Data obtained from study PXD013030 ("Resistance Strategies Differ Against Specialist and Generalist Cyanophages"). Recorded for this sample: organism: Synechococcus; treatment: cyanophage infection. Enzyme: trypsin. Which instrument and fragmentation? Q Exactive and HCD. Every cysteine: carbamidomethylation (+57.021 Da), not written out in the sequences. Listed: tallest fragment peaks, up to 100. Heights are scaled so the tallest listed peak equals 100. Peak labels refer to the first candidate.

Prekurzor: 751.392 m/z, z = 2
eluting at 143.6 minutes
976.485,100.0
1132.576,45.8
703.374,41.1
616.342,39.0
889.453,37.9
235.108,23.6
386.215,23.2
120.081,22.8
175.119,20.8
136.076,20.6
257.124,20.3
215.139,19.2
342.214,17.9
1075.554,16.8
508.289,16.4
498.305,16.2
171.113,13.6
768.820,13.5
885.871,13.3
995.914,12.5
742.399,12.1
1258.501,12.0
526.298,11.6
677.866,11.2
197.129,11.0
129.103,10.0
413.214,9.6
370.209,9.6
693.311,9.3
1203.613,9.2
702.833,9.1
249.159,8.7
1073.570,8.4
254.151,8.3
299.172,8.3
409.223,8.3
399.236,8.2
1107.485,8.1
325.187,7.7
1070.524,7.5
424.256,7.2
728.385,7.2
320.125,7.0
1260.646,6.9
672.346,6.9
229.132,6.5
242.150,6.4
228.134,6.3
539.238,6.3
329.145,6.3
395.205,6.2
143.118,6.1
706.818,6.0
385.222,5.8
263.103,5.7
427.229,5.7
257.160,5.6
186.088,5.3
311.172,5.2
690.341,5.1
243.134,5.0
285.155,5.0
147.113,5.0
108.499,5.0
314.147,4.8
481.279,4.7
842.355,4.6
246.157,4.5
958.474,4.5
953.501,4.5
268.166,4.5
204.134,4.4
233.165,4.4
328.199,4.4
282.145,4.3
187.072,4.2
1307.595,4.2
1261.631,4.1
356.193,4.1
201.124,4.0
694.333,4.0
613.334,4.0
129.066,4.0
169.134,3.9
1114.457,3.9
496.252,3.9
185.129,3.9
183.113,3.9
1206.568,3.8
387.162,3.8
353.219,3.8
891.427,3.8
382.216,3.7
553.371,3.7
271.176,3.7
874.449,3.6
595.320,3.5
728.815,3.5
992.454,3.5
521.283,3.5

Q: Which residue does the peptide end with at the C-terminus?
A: The residue is arginine (R).

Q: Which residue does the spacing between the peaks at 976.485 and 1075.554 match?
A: The peaks are 99.069 apart, matching valine (V) with residue mass 99.068.

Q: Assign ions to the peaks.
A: 976.49 y9; 1132.58 y11; 703.37 y7; 616.34 y6; 889.45 y8; 175.12 y1; 257.12 int GAGA; 342.21 a5; 1075.55 y10; 508.29 b7-18; 498.31 a7; 171.11 b2; 526.30 b7; 370.21 b5; 1203.61 y12; 299.17 b4; 409.22 b6-18; 399.24 a6; 1070.52 b12; 242.15 b3; 228.13 int AGV; 329.15 int PSSG; 143.12 a2; 427.23 b6; 186.09 int GAG; 285.16 int GAGV; 958.47 y9-18; 328.20 y3-17; 613.33 b8; 129.07 int GA; 271.18 y2-17; 595.32 b8-18

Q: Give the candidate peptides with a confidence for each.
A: LGAGAGVSWSPSSGLR
Reliability: very strong, 99%

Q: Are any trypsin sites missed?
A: Missed sites: 0.

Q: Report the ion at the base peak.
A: The peak at m/z 976.485 is y9: the last 9 residues (SWSPSSGLR), charge 1+.

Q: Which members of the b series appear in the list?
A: b2, b3, b4, b5, b6, b7, b8 and b12.

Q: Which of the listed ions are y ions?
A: y1, y6, y7, y8, y9, y10, y11 and y12.